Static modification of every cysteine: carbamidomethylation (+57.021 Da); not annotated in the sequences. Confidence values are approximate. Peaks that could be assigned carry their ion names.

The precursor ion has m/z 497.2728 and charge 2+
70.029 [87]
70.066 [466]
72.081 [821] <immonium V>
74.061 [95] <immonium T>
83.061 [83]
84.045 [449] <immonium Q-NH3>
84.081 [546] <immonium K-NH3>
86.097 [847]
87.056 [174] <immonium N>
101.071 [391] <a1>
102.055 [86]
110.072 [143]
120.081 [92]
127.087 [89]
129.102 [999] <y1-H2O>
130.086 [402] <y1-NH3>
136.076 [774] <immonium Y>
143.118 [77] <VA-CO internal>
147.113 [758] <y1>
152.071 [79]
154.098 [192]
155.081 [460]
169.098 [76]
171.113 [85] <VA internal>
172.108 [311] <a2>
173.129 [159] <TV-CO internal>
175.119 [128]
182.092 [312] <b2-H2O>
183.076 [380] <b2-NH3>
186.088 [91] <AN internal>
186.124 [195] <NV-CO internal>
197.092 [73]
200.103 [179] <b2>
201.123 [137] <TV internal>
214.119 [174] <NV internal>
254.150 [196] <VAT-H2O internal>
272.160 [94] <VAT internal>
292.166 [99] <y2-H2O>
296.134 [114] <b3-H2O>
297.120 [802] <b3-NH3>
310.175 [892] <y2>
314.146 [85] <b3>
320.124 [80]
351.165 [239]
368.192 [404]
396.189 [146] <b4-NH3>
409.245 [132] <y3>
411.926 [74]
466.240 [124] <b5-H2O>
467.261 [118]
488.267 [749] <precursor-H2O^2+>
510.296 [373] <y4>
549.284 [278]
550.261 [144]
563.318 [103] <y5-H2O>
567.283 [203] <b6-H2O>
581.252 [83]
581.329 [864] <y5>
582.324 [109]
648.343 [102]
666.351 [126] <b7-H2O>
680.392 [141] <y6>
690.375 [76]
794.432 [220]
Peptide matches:
  QANVATVYK, high
Modified residues: none | Share of listed intensity explained: 73% | Bonds covered: 7 of 8 | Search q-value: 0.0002 | Source protein: ErfK/YbiS/YcfS/YnhG (ANACAC_01159, B0MC68) | Position in protein: 48-56 | Protein's organism: Anaerostipes caccae | Measured neutral mass: 992.531 Da

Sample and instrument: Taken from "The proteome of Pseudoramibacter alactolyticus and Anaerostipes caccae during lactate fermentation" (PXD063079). The study covers Anaerostipes caccae and Pseudoramibacter alactolyticus. Recorded for this sample: material: cells; time: mid-exponential phase. The protease used was trypsin. Mass spectrometer Q Exactive, fragmentation HCD.